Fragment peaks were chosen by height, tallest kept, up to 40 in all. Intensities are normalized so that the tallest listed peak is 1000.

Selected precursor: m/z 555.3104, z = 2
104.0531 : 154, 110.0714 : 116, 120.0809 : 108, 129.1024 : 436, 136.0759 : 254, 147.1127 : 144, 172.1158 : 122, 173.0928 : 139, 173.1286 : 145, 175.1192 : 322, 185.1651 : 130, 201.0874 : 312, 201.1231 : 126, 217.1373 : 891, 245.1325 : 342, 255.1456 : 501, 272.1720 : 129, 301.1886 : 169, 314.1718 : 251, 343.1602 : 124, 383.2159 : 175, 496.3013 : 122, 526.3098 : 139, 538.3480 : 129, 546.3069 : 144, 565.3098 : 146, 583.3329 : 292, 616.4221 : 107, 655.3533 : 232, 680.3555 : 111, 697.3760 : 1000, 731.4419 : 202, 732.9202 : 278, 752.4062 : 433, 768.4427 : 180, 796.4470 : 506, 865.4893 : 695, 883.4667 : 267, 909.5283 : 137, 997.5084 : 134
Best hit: EALVNSIAHR, 99%
Modified residues: none
Molecular formula: C47H80N16O15
Monoisotopic mass: 1108.5989 Da
Precursor mass error: +6.6 ppm
Explained intensity: 35%
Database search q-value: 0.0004
Taxon: Methanococcus maripaludis
Ion assignments:
* 110.0714 = imm. H
* 173.0928 = a2+
* 175.1192 = y1+
* 201.0874 = b2+
* 314.1718 = b3+
* 383.2159 = y3+
* 496.3013 = y4+
* 546.3069 = parent-H2O++
* 583.3329 = y5+
* 680.3555 = y6-NH3+
* 697.3760 = y6+
* 796.4470 = y7+
* 909.5283 = y8+
Apparently also in the isolation window: LNDLETHLR, charge 2, m/z 555.80; its peaks: b3+ 343.1602, y4+ 526.3098, y5+ 655.3533, y6+ 768.4427, y7+ 883.4667, y8+ 997.5084

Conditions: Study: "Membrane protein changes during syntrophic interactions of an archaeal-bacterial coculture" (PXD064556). The study's record names Nitratidesulfovibrio vulgaris str. Hildenborough and Methanococcus maripaludis S2. Sample details: treatment: monoculture; material: whole cells; medium: CCMA medium, anaerobic, 37 °C; time: stationary phase. Protease for the digest: trypsin. MS instrument: Orbitrap Exploris 480 | fragmentation: HCD.